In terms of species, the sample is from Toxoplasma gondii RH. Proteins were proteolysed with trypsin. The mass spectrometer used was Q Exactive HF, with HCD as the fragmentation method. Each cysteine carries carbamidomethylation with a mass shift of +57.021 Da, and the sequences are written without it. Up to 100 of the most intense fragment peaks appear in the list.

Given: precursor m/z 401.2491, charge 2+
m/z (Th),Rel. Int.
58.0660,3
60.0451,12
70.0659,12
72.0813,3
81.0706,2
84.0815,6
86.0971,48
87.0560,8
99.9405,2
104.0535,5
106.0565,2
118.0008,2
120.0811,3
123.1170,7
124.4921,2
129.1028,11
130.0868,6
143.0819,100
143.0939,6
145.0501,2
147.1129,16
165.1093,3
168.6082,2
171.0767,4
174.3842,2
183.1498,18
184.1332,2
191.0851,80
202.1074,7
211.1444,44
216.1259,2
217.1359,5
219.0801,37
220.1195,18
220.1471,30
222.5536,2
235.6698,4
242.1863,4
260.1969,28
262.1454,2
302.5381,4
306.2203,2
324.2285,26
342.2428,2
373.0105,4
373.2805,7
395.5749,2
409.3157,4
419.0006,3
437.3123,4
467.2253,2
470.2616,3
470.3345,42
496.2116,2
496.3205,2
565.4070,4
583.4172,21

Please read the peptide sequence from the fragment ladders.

Precursor (2+) at m/z 401.2491: neutral mass 800.484 Da.

From the C-terminus, the y series, with water plus one proton (19.018) as its origin:
y1 147.1129: +128.0951 = K
y2 260.1969: +113.0840 = L/I
y3 373.2805: +113.0836 = L/I
y4 470.3345: +97.0540 = P
y5 583.4172: +113.0827 = L/I
From the last y ion to the intact peptide (MH+): 218.07 = a gap consistent with A + M(+15.99), or M + S

Combined: <gap 218.07>LPLLK. These steps give only the mass of each gap. Leu and Ile weigh the same, so both are written L.

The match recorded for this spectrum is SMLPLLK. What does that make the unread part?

- SM: calculated 218.073, observed 218.07
Calculated mass 800.483 Da; observed 800.484 Da.

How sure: secure, 99%
Peak annotations: 60.05 is a1 | 70.07 is P immonium | 84.08 is K-NH3 immonium | 86.10 is L/I immonium | 104.05 is M immonium | 129.10 is y1-H2O | 130.09 is y1-NH3 | 147.11 is y1 | 183.15 is internal LP-CO | 191.09 is a2 | 211.14 is internal LP | 219.08 is b2 | 235.67 is y4++ | 242.19 is y2-H2O | 260.20 is y2 | 324.23 is internal LPL | 373.28 is y3 | 437.31 is internal LPLL | 470.33 is y4 | 583.42 is y5